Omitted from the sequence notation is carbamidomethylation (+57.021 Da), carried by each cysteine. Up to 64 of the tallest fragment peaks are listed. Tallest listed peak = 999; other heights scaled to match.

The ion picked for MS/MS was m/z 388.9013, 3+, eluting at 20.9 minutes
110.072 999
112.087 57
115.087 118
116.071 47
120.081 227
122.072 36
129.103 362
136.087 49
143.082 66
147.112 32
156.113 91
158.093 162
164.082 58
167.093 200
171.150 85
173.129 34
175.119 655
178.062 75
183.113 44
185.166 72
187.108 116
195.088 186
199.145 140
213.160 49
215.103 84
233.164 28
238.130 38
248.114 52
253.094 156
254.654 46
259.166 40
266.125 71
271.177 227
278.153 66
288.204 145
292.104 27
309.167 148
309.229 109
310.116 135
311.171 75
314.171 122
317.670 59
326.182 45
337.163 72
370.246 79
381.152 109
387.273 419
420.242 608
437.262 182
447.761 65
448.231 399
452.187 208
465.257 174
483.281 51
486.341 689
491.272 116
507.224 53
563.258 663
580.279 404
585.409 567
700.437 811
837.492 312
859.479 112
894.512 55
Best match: KAAGHDVVVLR
Estimated confidence: very strong, 99%
PTMs: none | Chemical formula: C51H89N17O14 | Calculated monoisotopic mass: 1163.6775 Da | Precursor mass error: +3.9 ppm | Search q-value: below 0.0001 | Protein: D-lactate dehydrogenase (HMPREF9195_01426, A0AA87NM46) | Location: 42-52 | Observed mass: 1163.682 Da | Order not shown by the fragments: K1-A2
Peak labels:
110.072 999 Imm-H
112.087 57 Imm-R-NH3
115.087 118 internal AA-CO
116.071 47 unassigned
120.081 227 unassigned
122.072 36 unassigned
129.103 362 unassigned
136.087 49 unassigned
143.082 66 internal AA
147.112 32 unassigned
156.113 91 unassigned
158.093 162 y1-NH3
164.082 58 unassigned
167.093 200 internal GH-CO
171.150 85 internal VV-CO
173.129 34 unassigned
175.119 655 y1
178.062 75 unassigned
183.113 44 b2-NH3
185.166 72 internal VL-CO
187.108 116 internal DV-CO
195.088 186 internal GH
199.145 140 internal VV
213.160 49 internal VL
215.103 84 internal DV
233.164 28 unassigned
238.130 38 unassigned
248.114 52 unassigned
253.094 156 internal HD
254.654 46 unassigned
259.166 40 unassigned
266.125 71 internal AGH
271.177 227 b3
278.153 66 unassigned
288.204 145 y2
292.104 27 unassigned
309.167 148 unassigned
309.229 109 unassigned
310.116 135 internal GHD
311.171 75 b4-NH3
314.171 122 internal DVV
317.670 59 unassigned
326.182 45 unassigned
337.163 72 internal AAGH
370.246 79 y3-NH3
381.152 109 internal AGHD
387.273 419 y3
420.242 608 unassigned
437.262 182 a5
447.761 65 y8 2+
448.231 399 b5-NH3
452.187 208 unassigned
465.257 174 b5
483.281 51 y9 2+
486.341 689 y4
491.272 116 unassigned
507.224 53 unassigned
563.258 663 b6-NH3
580.279 404 b6
585.409 567 y5
700.437 811 y6
837.492 312 y7
859.479 112 b9-H2O
894.512 55 y8

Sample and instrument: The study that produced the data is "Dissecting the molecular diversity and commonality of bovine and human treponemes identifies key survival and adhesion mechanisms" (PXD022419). Recorded for this sample: material: cell pellet. Enzyme used for proteolysis: trypsin. Instrument = Q Exactive.